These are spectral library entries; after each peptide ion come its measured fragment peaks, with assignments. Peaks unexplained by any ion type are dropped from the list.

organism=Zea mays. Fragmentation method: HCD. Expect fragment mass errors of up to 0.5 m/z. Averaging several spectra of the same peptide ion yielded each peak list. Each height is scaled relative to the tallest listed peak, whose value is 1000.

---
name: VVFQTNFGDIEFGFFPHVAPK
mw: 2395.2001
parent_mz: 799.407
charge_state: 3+
mz: [147.2,171.2,199.2,226.2,244.2,276.2,315.3,324.8,414.3,474.3,500.4,551.5,552.4,629.4,638.4,648.5,649.5,795.6,796.6,942.7,943.6,999.6,1000.6,1008.6,1009.5,1146.7,1147.7,1275.7,1276.7,1388.8,1560.9,1561.9]
rel_int: [138,783,494,96,423,423,370,112,131,183,88,131,140,128,104,1000,322,385,167,201,102,635,328,202,102,505,346,342,254,114,120,104]
ion: ["y1","a2","b2","y2-H2O","y2","y5²⁺","y3","y6²⁺","y4","b4","y9²⁺","y5","b10-H2O²⁺","y11-H2O²⁺","y11²⁺","y6","y6 isotope","y7","y7 isotope","y8","y8 isotope","y9","y9 isotope","b9","b9 isotope","y10","y10 isotope","y11","y11 isotope","y12","y14","y14 isotope"]
Match confidence: almost certain, 99%

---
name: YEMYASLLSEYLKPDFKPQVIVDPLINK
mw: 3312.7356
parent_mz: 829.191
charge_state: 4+
mz: [136.1,147.2,261.2,265.2,293.2,374.3,424.3,584.5,585.5,618.6,699.5,756.3,782.0,798.6,862.4,886.6,910.2,911.6,912.7,926.0,964.6,982.9,1008.3,1010.7,1129.0,1220.0,1229.1,1235.8,1236.8,1723.1,1724.2]
rel_int: [1000,63,321,738,878,103,161,785,244,198,66,113,88,91,227,153,245,132,65,102,131,75,144,95,63,91,96,222,160,60,60]
ion: ["imm Y","y1","y2","a2","b2","y3","b3","y5","y5 isotope","y11²⁺","y6","y13²⁺","y20³⁺","y7","y15²⁺","y23³⁺","y24³⁺","y8","y8 isotope","y16²⁺","y25³⁺","y17²⁺","y26³⁺","y9","y19²⁺","y21-H2O²⁺","y21²⁺","y11","y11 isotope","y15","y15 isotope"]
Match confidence: almost certain, 99%

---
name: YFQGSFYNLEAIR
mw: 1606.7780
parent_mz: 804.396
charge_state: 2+
mz: [175.1,271.1,283.1,311.1,342.2,488.3,601.4,878.4,879.5,1025.5,1026.5,1112.6,1113.6,1169.5,1170.6,1279.8,1280.6,1297.6,1298.6]
rel_int: [399,42,781,237,41,255,227,446,246,307,186,319,183,1000,682,53,174,406,163]
ion: ["y1","y2-NH3","a2","b2","y3-NH3","y4","y5","y7","y7 isotope","y8","y8 isotope","y9","y9 isotope","y10","y10 isotope","y11-H2O","y11-NH3","y11","y11 isotope"]
Match confidence: almost certain, 99%

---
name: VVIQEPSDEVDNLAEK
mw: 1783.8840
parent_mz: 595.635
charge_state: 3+
mz: [129.2,147.1,171.1,181.1,199.1,347.1,574.4,609.0,673.5,689.3,788.4,794.3,917.4,1119.5,1216.6,1217.5]
rel_int: [395,279,1000,118,592,206,179,809,193,223,112,191,112,109,444,267]
ion: ["y1-H2O","y1","a2","b2-H2O","b2","y3","y5","y11²⁺","y12²⁺","y6","y7","y14²⁺","y8","y10","y11","y11 isotope"]
Match confidence: almost certain, 99%